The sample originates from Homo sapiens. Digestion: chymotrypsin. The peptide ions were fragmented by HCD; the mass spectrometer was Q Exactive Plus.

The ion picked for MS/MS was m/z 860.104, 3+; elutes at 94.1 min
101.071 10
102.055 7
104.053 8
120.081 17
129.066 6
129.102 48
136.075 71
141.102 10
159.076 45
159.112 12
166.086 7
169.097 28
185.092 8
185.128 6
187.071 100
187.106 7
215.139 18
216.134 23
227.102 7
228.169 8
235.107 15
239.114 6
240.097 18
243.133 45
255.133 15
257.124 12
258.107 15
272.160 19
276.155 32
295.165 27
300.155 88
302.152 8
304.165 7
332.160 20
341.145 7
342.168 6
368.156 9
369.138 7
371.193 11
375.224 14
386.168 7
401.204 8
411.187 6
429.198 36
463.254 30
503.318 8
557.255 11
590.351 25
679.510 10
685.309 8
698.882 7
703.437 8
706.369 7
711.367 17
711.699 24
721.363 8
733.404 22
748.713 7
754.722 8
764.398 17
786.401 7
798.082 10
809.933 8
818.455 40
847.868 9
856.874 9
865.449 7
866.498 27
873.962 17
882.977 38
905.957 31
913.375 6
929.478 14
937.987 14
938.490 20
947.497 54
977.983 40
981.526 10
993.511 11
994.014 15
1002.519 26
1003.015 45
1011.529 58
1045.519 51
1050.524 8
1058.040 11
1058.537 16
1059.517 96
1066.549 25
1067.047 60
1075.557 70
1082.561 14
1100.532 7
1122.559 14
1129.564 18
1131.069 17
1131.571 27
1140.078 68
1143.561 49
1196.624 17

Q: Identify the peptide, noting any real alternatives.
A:
#1 DALEQQEEGINRLTDYISKVKE (confidence 0.99)

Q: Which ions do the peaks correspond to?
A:
- y2, 276.155
- y3, 375.224
- y4, 503.318
- y5, 590.351
- y6, 703.437
- y7, 866.498
- y8, 981.526
- y12++, 733.404
- y14++, 818.455
- y15++, 882.977
- y16++, 947.497
- y17++, 1011.529
- y18++, 1075.557
- y19++, 1140.078
- y20++, 1196.624
- y20+++, 798.082
- b2, 187.071
- b3, 300.155
- b4, 429.198
- b5, 557.255
- b6, 685.309
- y16-H2O++, 938.490
- y17-H2O++, 1002.519
- y17-NH3++, 1003.015
- y18-H2O++, 1066.549
- y18-NH3++, 1067.047
- y19-H2O++, 1131.069
- y19-NH3++, 1131.571
- b4-H2O, 411.187
- b20-NH3++, 1143.561
- a2, 159.076
- a3, 272.160
- a4, 401.204
- int(AL), 185.128
- int(LT), 215.139
- int(SK), 216.134
- int(KV), 228.169
- int(EQ-H2O), 240.097
- int(LE), 243.133
- int(QQ), 257.124
- int(EQ), 258.107
- int(EQQ-H2O), 368.156
- int(LEQ), 371.193
- int(EQQ), 386.168
- Q immonium, 101.071
- E immonium, 102.055
- Y immonium, 136.075